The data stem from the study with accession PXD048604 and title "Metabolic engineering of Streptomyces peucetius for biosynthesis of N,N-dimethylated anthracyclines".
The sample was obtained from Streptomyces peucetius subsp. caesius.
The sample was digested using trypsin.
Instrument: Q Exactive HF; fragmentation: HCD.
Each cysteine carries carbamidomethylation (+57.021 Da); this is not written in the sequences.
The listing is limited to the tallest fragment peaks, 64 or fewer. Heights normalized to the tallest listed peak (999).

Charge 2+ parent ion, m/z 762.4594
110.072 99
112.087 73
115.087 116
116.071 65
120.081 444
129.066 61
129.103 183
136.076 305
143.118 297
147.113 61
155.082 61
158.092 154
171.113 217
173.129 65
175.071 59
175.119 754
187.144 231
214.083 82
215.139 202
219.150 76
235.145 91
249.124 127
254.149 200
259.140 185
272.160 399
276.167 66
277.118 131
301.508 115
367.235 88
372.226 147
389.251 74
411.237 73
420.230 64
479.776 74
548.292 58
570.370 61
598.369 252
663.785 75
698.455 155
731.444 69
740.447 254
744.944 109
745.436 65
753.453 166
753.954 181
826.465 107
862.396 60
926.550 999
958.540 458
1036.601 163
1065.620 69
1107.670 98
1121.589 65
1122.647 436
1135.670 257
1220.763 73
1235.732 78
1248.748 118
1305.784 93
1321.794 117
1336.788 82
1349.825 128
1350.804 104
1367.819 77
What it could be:
1. GITIGRPMPLVLTR, probability 99%
Modified residues: none | Elemental formula: C68H122N20O17S | Calculated mass: 1522.9018 Da | Intensity explained: 61% | Bonds covered: 8 of 13 | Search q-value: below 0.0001 | Source protein: Bifunctional protein FolD (folD, A0ABY6IAA0) | Protein positions: 167-180 | Species: Streptomyces peucetius | Measured neutral mass: 1522.904 Da | Order not shown by the fragments: G1-I2, I4-R6, P7-M8, P9-L10
Interpreted peaks:
| m/z | ion |
|---|---|
| 926.550 | y8 |
| 175.119 | y1 |
| 1122.647 | y10-NH3 |
| 272.160 | b3 |
| 143.118 | a2 |
| 1135.670 | b11 |
| 598.369 | b6 |
| 187.144 | internal-IT-CO |
| 171.113 | b2 |
| 215.139 | internal-IT |
| 254.149 | b3-H2O |
| 259.140 | y2-NH3 |
| 753.954 | precursor-NH3^2 |
| 753.453 | precursor-H2O^2 |
| 1036.601 | b10 |
| 698.455 | y6 |
| 158.092 | y1-NH3 |
| 372.226 | y3-NH3 |
| 1248.748 | b12 |
| 826.465 | b8 |
| 1107.670 | a11 |
| 367.235 | b4-H2O |
| 1336.788 | y12-NH3 |
| 1235.732 | y11-NH3 |
| 389.251 | y3 |
| 1220.763 | a12 |
| 112.087 | imm. R-NH3 |
| 1065.620 | y9-NH3 |
| 276.167 | y2 |
| 570.370 | a6 |